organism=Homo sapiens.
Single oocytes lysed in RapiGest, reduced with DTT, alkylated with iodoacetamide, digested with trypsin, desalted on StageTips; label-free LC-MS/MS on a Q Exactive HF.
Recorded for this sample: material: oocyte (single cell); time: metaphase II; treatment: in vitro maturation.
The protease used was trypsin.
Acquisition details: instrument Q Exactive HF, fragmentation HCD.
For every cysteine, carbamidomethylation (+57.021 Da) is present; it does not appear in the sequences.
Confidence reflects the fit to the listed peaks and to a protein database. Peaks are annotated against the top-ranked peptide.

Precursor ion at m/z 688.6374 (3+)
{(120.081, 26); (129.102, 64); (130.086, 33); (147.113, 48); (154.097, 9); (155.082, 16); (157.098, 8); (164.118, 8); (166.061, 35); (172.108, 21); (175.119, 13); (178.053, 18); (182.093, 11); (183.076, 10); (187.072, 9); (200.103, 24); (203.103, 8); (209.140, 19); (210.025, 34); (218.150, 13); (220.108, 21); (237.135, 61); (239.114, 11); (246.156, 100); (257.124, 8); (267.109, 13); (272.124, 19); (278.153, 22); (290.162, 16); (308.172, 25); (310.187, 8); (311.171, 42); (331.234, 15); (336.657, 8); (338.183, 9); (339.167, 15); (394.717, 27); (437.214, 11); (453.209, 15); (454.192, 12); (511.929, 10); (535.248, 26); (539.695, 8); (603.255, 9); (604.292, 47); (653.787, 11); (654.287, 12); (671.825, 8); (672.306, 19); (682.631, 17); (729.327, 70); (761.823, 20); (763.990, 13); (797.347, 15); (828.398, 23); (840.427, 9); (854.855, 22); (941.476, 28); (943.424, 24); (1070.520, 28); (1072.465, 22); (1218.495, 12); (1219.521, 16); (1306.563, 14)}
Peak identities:
175.119 y1 +R
246.156 y2 +A
535.248 y5 +SSD
672.306 y6 +H
336.657 y6++
729.327 y7 +G
828.398 y8 +V
943.424 y9 +D
1072.465 y10 +E
1306.563 y12 +SF
653.787 y12++
761.823 y14++ +SE
797.347 y15++ +A
854.855 y16++ +D
200.103 b2 +QA
257.124 b3 +G
182.093 b2-H2O
183.076 b2-NH3
239.114 b3-H2O
338.183 b4-H2O
339.167 b4-NH3
453.209 b5-H2O
454.192 b5-NH3
1218.495 b12-H2O
172.108 a2
682.631 p-H2O+++
129.102 internal GV-CO
157.098 internal GV
187.072 internal DA
272.124 internal GVD
120.081 imm F
654.287 y12++ M+1
Proposed sequence: QAGVDASESFEDVGHSSDAR
Confidence: 0.99
Modified residues: none | Formula: C83H126N26O36 | Calculated monoisotopic mass: 2062.8828 Da | Precursor error: +3.7 ppm | Matched intensity: 51% | Bonds covered: 14 of 19 | Measured neutral mass: 2062.890 Da | Cleavage: one end was not made by the enzyme | Residues whose order the peaks leave open: Q1-A2, S7-E8, S9-F10, S16-D18